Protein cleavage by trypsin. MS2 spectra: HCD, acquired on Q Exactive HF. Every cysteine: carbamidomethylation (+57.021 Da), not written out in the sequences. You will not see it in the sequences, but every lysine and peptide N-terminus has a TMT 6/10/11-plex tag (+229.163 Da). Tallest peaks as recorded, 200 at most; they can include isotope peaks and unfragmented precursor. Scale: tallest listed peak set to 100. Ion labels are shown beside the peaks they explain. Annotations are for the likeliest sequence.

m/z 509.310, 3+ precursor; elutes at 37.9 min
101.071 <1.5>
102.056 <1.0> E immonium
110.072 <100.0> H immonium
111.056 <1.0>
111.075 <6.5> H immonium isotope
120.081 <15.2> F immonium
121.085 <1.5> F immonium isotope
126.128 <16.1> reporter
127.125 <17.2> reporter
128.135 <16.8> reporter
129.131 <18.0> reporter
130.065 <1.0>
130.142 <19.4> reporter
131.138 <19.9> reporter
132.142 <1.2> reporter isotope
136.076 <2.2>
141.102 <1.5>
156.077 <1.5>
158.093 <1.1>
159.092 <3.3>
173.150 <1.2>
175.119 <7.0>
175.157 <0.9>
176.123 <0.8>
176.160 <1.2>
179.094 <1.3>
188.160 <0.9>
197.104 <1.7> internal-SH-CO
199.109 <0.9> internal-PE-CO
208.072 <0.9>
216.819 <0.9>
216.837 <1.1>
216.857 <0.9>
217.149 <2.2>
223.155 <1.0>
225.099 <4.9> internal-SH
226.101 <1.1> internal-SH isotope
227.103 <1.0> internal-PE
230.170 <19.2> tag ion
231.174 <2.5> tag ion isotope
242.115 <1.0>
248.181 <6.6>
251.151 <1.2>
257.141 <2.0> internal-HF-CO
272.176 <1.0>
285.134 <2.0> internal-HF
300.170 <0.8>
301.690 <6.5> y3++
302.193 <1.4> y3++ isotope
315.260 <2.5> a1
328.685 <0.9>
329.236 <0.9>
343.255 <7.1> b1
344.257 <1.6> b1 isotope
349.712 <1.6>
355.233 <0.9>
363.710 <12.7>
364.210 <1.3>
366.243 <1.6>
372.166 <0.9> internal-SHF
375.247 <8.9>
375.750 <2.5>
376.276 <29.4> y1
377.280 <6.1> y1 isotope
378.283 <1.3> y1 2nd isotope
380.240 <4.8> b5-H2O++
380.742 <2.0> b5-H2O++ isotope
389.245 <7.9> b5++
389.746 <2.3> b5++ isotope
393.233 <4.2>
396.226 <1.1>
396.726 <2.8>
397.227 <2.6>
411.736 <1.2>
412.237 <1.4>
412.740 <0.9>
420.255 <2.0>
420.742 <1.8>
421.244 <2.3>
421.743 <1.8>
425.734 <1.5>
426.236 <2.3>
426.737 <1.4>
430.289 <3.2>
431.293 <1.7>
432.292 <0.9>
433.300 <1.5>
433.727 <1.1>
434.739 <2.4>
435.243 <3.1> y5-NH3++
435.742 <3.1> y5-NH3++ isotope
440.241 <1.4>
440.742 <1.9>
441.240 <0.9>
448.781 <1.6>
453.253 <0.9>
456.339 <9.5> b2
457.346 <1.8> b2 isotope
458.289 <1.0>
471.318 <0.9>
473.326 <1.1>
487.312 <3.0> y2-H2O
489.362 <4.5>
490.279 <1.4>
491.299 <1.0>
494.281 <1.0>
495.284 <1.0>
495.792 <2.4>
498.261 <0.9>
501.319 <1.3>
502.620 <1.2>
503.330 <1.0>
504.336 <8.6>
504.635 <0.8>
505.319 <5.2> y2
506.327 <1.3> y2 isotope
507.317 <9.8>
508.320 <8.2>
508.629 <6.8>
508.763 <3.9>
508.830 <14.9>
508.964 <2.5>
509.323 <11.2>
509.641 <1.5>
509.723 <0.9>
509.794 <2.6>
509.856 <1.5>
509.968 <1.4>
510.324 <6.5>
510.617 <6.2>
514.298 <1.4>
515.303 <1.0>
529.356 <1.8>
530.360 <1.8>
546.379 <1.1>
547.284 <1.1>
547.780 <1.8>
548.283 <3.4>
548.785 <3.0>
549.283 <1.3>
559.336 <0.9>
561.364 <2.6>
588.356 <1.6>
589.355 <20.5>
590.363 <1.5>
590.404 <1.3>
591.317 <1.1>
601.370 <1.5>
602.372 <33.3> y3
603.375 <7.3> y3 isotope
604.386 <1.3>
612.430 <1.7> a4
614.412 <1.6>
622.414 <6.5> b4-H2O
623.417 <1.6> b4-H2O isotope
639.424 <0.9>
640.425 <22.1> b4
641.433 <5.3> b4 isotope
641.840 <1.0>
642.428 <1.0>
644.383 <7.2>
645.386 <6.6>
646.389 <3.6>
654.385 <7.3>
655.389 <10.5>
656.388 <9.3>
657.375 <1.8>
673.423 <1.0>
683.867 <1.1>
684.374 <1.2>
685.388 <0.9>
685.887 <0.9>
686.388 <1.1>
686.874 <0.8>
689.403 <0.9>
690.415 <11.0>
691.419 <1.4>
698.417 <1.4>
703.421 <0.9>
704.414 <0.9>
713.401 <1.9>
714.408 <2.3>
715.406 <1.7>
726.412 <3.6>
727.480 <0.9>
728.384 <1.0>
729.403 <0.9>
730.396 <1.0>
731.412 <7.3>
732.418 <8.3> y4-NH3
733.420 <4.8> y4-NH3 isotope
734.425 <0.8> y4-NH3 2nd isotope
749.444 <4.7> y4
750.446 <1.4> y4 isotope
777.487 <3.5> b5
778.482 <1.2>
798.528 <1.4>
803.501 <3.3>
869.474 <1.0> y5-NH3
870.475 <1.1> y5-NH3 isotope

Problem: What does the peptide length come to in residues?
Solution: 9 residues long.

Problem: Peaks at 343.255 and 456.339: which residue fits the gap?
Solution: With a residue mass of 113.084, leucine or isoleucine (L/I) matches the gap of 113.084.

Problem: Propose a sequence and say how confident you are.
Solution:
#1 IIPSHFPEK (99%)

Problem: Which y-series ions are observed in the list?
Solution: y1, y2, y3 and y4.